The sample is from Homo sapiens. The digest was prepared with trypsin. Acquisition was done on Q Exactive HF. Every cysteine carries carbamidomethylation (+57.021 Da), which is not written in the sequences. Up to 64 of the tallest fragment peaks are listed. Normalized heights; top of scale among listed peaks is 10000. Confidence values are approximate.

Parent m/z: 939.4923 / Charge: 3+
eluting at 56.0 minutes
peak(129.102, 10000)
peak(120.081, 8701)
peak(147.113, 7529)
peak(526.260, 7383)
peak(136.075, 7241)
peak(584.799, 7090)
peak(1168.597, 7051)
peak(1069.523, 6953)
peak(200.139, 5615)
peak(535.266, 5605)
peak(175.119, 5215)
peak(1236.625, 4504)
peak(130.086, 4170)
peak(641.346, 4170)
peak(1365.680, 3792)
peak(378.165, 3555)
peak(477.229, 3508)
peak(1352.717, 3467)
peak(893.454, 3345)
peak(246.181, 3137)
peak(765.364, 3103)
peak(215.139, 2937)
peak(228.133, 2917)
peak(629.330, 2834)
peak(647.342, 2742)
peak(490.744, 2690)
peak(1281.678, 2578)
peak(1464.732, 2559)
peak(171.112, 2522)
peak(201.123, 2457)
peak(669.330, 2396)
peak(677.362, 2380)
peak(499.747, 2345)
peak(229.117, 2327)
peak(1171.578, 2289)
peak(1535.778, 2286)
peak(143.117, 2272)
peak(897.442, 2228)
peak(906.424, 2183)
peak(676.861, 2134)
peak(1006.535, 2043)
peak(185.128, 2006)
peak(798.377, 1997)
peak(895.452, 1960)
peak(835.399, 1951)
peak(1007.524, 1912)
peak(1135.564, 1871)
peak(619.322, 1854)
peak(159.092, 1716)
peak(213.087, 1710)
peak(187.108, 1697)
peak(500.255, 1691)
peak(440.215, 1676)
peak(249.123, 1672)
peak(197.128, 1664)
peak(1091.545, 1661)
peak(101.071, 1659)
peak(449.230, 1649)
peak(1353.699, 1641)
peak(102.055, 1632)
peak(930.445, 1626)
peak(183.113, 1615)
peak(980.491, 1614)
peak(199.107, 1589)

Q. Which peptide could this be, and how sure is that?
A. SVRPNDEVTAVLAVQ(deam)TELKECMVVK - firm

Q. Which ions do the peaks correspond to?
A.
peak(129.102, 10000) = y1-H2O
peak(120.081, 8701) = ?
peak(147.113, 7529) = y1
peak(526.260, 7383) = b10-H2O(2+)
peak(136.075, 7241) = ?
peak(584.799, 7090) = b11(2+)
peak(1168.597, 7051) = b11
peak(1069.523, 6953) = b10
peak(200.139, 5615) = ?
peak(535.266, 5605) = b10(2+)
peak(175.119, 5215) = ?
peak(1236.625, 4504) = y10
peak(130.086, 4170) = y1-NH3
peak(641.346, 4170) = b12(2+)
peak(1365.680, 3792) = y11
peak(378.165, 3555) = ?
peak(477.229, 3508) = ?
peak(1352.717, 3467) = b13
peak(893.454, 3345) = y7
peak(246.181, 3137) = y2
peak(765.364, 3103) = y6
peak(215.139, 2937) = ?
peak(228.133, 2917) = ?
peak(629.330, 2834) = ?
peak(647.342, 2742) = ?
peak(490.744, 2690) = b9-H2O(2+)
peak(1281.678, 2578) = b12
peak(1464.732, 2559) = y12
peak(171.112, 2522) = AV internal
peak(201.123, 2457) = VT internal
peak(669.330, 2396) = b6
peak(677.362, 2380) = b13(2+) iso1
peak(499.747, 2345) = b9(2+)
peak(229.117, 2327) = EV internal
peak(1171.578, 2289) = ?
peak(1535.778, 2286) = y13
peak(143.117, 2272) = AV-CO internal
peak(897.442, 2228) = b8
peak(906.424, 2183) = ?
peak(676.861, 2134) = b13(2+)
peak(1006.535, 2043) = y8
peak(185.128, 2006) = LA internal
peak(798.377, 1997) = b7
peak(895.452, 1960) = ?
peak(835.399, 1951) = ?
peak(1007.524, 1912) = ?
peak(1135.564, 1871) = ?
peak(619.322, 1854) = ?
peak(159.092, 1716) = ?
peak(213.087, 1710) = ?
peak(187.108, 1697) = b2
peak(500.255, 1691) = ?
peak(440.215, 1676) = b8-H2O(2+)
peak(249.123, 1672) = ?
peak(197.128, 1664) = ?
peak(1091.545, 1661) = ?
peak(101.071, 1659) = ?
peak(449.230, 1649) = b8(2+)
peak(1353.699, 1641) = ?
peak(102.055, 1632) = imm E
peak(930.445, 1626) = ?
peak(183.113, 1615) = VT-H2O internal
peak(980.491, 1614) = b9-H2O
peak(199.107, 1589) = ?

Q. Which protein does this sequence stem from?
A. Prolactin-inducible protein (PIP, P12273), residues 45 to 69.

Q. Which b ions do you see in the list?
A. b2, b6, b7, b8, b9, b10, b11, b12 and b13.

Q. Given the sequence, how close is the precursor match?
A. The calculated value is m/z 939.4893, and the resulting error is +3.2 ppm.